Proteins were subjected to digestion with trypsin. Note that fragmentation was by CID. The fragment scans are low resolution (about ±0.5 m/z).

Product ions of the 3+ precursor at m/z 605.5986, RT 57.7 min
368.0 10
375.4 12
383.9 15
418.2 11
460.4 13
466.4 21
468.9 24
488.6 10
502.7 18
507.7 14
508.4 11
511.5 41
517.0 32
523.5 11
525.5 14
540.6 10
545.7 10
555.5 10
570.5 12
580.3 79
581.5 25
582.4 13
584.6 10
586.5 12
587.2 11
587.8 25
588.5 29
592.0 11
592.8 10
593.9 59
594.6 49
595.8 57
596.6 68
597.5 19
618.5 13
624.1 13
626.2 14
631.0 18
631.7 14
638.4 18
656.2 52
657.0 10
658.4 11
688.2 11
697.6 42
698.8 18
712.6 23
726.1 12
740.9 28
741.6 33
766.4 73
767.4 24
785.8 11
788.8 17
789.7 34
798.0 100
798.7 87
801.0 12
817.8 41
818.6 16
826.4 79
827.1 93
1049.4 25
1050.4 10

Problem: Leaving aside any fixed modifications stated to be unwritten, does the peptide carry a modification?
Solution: Negative.

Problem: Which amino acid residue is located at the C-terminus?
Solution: Lysine, i.e. K.

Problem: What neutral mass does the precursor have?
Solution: 1813.774 Da, found by subtracting 1.00728 from the m/z and multiplying the difference by 3.

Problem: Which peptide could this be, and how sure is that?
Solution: YGNSFHDDLWNSMTK (0.99)

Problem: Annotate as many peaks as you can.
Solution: 383.9: y(6)^2, 466.4: y(4), 468.9: b(8)^2, 525.5: b(9)^2, 555.5: y(9)^2, 580.3: y(5), 581.5: y(5) 13C, 618.5: b(10)^2, 624.1: y(10)^2, 697.6: y(11)^2, 740.9: y(12)^2, 766.4: y(6), 767.4: y(6) 13C, 798.0: y(13)^2, 826.4: y(14)^2, 1049.4: b(9), 1050.4: b(9) 13C